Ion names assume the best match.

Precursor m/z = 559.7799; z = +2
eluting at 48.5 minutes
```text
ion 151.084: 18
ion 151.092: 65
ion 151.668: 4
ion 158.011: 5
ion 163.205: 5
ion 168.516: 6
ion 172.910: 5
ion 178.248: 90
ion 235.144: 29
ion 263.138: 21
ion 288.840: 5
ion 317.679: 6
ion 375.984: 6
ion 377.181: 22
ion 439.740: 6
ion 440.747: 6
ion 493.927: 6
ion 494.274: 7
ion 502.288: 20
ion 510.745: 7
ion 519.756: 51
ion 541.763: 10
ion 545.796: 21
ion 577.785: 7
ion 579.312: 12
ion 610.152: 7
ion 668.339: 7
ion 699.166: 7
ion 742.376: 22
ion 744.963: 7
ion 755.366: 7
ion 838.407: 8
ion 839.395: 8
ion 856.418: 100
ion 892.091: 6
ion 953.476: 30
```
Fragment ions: 579.31 [y5], 742.38 [y6 +Y], 856.42 [y7 +N], 263.14 [b2 +VY], 377.18 [b3 +N], 668.34 [b5 +YK], 755.37 [b6 +S], 953.48 [b8 +PT], 838.41 [y7-H2O], 839.40 [y7-NH3], 235.14 [a2]
Top candidate: VYNYKSPTF
Confidence: very strong, 99%
Competing matches: none close
Molecular formula: C54H75N11O15
Theoretical neutral mass: 1117.5444 Da
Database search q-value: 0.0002
Protein: Protein kinase C theta type (PRKCQ, Q04759)
Residues: 236-244
Taxon: Homo sapiens
Precursor neutral mass: 1117.545 Da

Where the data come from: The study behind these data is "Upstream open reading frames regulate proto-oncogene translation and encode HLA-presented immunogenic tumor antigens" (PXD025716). Species of origin: Homo sapiens. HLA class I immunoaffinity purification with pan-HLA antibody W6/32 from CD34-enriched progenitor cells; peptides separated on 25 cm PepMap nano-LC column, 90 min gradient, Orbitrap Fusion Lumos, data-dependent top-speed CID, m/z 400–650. Experimental condition: material: CD34-enriched hematopoietic progenitor cells from mobilized blood; clinical group: benign (no hematological malignancy); extract: HLA class I peptides (W6/32 immunoaffinity); method: nano-LC-MS/MS, Orbitrap Fusion Lumos, CID, positive. Protease treatment was omitted before the peptides were measured. Ion dissociation was performed by CID.